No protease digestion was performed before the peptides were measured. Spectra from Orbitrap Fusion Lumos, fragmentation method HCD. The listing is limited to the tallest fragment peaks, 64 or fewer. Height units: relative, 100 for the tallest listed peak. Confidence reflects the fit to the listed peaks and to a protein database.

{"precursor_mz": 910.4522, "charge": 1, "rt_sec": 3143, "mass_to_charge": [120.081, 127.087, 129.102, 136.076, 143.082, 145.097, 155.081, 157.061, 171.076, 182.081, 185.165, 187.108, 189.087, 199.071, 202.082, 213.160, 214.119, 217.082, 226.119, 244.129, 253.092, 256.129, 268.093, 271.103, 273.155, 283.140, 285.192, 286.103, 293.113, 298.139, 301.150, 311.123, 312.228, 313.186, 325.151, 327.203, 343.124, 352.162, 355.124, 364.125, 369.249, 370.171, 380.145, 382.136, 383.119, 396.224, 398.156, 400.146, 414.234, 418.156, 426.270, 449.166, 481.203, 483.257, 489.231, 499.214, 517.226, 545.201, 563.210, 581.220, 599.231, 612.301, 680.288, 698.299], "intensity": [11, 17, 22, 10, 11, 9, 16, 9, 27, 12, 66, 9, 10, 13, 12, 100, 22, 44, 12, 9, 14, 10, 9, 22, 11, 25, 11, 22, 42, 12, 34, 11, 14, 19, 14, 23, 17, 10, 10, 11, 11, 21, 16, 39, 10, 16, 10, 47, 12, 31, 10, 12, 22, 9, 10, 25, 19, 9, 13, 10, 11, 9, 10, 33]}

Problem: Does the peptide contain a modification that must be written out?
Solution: None.

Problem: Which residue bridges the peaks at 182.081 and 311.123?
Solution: The gap is 129.042, which matches glutamate (E), residue mass 129.043.

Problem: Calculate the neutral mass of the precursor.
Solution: The neutral mass is 909.445 Da, from (m/z − 1.00728) × 1.

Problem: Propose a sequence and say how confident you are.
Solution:
#1 VIVGGSSEY | 0.99

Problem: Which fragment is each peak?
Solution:
- b2, 213.16
- a2, 185.17
- y2-H2O, 293.11
- int(VGGS), 301.15
- y7, 698.30
- int(IVGG), 327.20
- int(VGG), 214.12
- y3-H2O, 380.15
- b3, 312.23
- y1, 182.08
- int(GGS), 202.08
- b4, 369.25
- y2, 311.12
- y6, 599.23
- y7-H2O, 680.29
- y3, 398.16
- y6-H2O, 581.22
- immonium Y, 136.08
- b5, 426.27

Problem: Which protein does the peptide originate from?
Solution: Structural maintenance of chromosomes protein 1A (SMC1A, Q14683), residues 97 to 105.

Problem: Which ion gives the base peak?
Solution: At m/z 213.160: b2, corresponding to the first 2 residues (VI), charge 1+.

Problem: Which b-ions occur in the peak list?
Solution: b2, b3, b4 and b5.